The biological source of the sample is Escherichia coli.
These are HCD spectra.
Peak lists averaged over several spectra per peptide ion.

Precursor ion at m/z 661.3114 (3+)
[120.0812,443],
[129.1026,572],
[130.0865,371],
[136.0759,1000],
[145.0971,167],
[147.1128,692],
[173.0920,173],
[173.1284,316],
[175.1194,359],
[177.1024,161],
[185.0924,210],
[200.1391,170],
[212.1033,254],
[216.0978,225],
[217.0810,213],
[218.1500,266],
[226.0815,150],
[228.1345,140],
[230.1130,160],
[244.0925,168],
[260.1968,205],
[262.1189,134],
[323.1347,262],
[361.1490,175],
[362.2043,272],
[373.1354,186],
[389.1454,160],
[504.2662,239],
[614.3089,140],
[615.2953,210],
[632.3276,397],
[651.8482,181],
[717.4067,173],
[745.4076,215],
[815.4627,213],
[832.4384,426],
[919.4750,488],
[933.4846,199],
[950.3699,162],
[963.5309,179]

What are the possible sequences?
ATTGTNSDSDLSSIQDEIK
ID confidence: secure, 98%

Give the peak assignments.
147.1128 y1 | 260.1968 y2 | 504.2662 y4 | 632.3276 y5 | 745.4076 y6 | 832.4384 y7 | 919.4750 y8 | 173.0920 b2 | 950.3699 b10 | 129.1026 y1-H2O | 130.0865 y1-NH3 | 614.3089 y5-H2O | 145.0971 a2 | 373.1354 int. QDE

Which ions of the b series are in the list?
b2 and b10.

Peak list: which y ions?
y1, y2, y4, y5, y6, y7 and y8.

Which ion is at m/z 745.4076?
That's y6 at m/z 745.4076, in other words the last 6 residues (IQDEIK), charge 1+.